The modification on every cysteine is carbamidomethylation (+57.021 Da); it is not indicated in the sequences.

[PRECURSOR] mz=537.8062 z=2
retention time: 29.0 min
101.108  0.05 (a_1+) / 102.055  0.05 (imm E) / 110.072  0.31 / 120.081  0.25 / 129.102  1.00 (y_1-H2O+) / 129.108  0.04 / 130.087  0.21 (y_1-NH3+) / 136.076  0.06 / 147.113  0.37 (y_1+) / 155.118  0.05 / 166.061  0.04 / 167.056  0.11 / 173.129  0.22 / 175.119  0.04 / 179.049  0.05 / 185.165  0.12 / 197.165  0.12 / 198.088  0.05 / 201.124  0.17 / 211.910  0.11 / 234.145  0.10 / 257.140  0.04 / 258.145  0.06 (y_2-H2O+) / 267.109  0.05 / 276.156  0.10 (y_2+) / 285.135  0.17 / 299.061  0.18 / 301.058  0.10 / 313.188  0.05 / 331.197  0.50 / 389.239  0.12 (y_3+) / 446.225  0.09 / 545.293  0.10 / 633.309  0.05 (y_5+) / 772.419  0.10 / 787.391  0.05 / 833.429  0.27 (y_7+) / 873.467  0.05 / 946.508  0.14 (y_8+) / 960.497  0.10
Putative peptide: KLTVEDLEK (confident)
Explained intensity: 41%; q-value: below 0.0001; Neutral mass: 1073.598 Da; Cleavage: one end was not made by the enzyme; Order taken from the database: T3-V4, E5-D6

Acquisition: The sample derives from Homo sapiens. The sample: material: brain microvessels; extract: tryptic peptides (FASP). The digestion used trypsin. Spectra from Q Exactive HF, fragmentation method HCD.